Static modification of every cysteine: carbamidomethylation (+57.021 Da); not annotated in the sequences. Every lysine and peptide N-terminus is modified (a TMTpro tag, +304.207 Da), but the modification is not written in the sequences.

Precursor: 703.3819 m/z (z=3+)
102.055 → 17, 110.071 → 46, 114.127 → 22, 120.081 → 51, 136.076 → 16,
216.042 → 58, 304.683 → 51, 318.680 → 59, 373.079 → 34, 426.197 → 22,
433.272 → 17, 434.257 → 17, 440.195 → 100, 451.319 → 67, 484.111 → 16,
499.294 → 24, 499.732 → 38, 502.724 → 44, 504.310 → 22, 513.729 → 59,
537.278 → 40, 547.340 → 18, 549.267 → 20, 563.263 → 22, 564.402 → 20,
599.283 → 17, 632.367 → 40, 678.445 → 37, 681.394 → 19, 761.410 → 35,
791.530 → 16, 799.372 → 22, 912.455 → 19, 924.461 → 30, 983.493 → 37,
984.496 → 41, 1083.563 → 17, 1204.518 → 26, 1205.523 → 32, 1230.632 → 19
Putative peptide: QAQEY[+79.9663]EALLNIK
P(correct): 99%
Mods: phosphorylation on Y5 | Elemental formula: C79[13C]14H153N18[15N]4O30P | Calculated monoisotopic mass: 2107.1212 Da | Precursor mass error: +1.3 ppm | Cleavages seen: 9 of 11 | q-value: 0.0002 | Species: Homo sapiens | Neutral mass: 2107.124 Da
Assigned peaks: 102.055 immonium E, 136.076 immonium Y, 216.042 immonium Y(ph), 433.272 b1, 451.319 y1, 504.310 b2, 564.402 y2, 632.367 b3, 678.445 y3, 761.410 b4, 791.530 y4, 1204.518 b7, 1205.523 b7 isotope

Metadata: Species: Homo sapiens. Conditions of this sample: strain: Panc 04.03; material: pancreatic cancer cells. Digested with trypsin. Fragmentation by HCD; spectra measured on Orbitrap Exploris 480.